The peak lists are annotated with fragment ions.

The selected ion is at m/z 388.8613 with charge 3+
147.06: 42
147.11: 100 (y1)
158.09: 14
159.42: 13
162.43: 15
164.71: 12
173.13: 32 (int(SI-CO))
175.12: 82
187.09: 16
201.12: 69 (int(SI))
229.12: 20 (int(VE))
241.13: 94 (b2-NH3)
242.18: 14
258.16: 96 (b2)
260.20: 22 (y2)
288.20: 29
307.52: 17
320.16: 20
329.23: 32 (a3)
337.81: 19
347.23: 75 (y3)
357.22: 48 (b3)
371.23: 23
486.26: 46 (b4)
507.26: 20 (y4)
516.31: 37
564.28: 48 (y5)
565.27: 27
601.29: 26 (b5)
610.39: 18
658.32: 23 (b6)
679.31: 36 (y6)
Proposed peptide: TRVEDGC(+57.02)SIK
Match probability: 99%
PTMs: carbamidomethylation on C7
Elemental formula: C46H81N15O18S
Theoretical neutral mass: 1163.5605 Da
Order not fixed by the main ion series: T1-R2

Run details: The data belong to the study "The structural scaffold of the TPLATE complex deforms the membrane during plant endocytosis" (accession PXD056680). This one is from Arabidopsis thaliana. enzyme=trypsin.